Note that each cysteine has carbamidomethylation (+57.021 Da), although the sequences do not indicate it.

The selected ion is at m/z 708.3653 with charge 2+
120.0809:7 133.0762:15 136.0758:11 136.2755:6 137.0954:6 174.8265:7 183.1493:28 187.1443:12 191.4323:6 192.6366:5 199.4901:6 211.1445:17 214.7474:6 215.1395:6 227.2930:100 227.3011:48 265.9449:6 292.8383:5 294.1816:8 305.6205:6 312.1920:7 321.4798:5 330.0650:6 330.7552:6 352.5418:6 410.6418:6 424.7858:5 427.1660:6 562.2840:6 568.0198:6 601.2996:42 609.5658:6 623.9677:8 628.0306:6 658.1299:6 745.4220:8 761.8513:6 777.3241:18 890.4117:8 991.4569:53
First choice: LTPITIFM[Dioxidation]EYR (high, 85%); else other (very low, 15%)
Modifications: dioxidation on M8
Elemental formula: C65H102N14O19S
Protein match: Integrin alpha-V (ITGAV, P06756)
Location: 582-592
Neutral mass: 1414.716 Da
Annotation:
120.0809 → immonium F
136.0758 → immonium Y
187.1443 → a2
215.1395 → b2
294.1816 → b3-H2O
312.1920 → b3
601.2996 → y9++
777.3241 → y5
890.4117 → y6
991.4569 → y7

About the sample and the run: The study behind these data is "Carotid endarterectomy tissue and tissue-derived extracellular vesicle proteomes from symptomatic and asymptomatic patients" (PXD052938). Organism of origin: Homo sapiens. Digestion was done with trypsin. Precursors were fragmented using HCD; instrument: Orbitrap Exploris 480.